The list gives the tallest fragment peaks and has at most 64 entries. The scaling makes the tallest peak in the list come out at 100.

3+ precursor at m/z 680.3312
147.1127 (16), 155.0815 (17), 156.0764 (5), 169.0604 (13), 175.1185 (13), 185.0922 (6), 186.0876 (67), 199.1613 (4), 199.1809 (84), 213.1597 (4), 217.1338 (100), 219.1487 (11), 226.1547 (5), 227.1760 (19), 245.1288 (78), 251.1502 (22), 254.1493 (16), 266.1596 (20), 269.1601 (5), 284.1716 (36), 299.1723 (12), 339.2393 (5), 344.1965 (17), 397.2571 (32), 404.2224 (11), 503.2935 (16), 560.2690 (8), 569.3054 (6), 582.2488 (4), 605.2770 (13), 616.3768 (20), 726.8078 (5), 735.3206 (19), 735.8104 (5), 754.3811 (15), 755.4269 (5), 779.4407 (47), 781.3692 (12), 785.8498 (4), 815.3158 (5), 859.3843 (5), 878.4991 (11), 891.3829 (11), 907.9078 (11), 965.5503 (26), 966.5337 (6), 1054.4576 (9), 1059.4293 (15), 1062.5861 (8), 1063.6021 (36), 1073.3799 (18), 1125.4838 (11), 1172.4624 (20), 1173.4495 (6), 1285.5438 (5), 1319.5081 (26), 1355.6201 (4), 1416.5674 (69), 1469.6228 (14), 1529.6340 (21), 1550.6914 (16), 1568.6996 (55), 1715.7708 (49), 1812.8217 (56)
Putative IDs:
  LIPFVTDQAYDGQGDIHK plus a sodium ion in place of a proton (+21.982 Da), site not determined	90%
From protein: HpcH/HpaI aldolase/citrate lyase domain-containing protein (BJF96_g15, A0A2J8CHM9) | Protein positions: 147-164 | Protein's organism: Verticillium dahliae
Ion assignments: 147.1127: y1 | 199.1809: a2 | 227.1760: b2 | 266.1596: y2-H2O | 284.1716: y2 | 344.1965: internal-PFV | 397.2571: y3 | 560.2690: internal-PFVTD | 569.3054: y5 | 726.8078: y13-NH3^2+ | 735.3206: y13^2+ | 754.3811: y7 | 891.3829: y8 | 1054.4576: y9 | 1125.4838: y10 | 1469.6228: y13 | 1550.6914: y14-H2O | 1568.6996: y14 | 1715.7708: y15 | 1812.8217: y16

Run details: The origin of the sample is Verticillium dahliae JR2. The digesting enzyme was trypsin. For these measurements the instrument was Q Exactive HF. Processing: isotope clusters collapsed and converted to charge 1; other peaks left as measured.